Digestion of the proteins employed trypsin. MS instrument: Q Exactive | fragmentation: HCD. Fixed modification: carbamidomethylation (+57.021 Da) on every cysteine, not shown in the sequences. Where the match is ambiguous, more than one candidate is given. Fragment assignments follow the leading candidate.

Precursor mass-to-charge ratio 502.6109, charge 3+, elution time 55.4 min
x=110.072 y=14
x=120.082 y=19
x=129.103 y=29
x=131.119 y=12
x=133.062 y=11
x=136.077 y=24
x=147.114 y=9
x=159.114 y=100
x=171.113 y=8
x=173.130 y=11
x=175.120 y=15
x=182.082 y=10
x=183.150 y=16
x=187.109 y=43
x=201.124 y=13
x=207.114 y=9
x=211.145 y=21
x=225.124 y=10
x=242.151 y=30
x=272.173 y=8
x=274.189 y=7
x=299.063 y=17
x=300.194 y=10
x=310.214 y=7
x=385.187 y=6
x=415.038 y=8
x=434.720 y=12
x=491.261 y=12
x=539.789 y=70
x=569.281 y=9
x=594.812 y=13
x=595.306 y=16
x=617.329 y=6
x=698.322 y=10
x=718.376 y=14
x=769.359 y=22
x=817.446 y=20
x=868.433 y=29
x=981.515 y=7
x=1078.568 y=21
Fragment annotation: 110.072 -> imm H, 159.114 -> a2, 171.113 -> int VA, 175.120 -> y1, 183.150 -> int PL-CO, 187.109 -> b2, 211.145 -> int PL, 242.151 -> int LQ, 300.194 -> b3, 310.214 -> int PLV, 385.187 -> y6++, 434.720 -> y7++, 491.261 -> y8++, 539.789 -> y9++, 569.281 -> y4, 594.812 -> y10-H2O++, 595.306 -> y10-NH3++, 698.322 -> y5, 769.359 -> y6, 868.433 -> y7, 981.515 -> y8, 1078.568 -> y9
Rank 1: SVLQPLVAEHQER (confidence 0.99)
Chemical formula: C65H108N20O21
Calculated monoisotopic mass: 1504.7998 Da
Precursor mass error: +7.3 ppm
Intensity explained: 67%
Backbone bonds with an ion: 9 of 12
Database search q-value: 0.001
Precursor neutral mass: 1504.811 Da
Peptide ends: one end was not made by the enzyme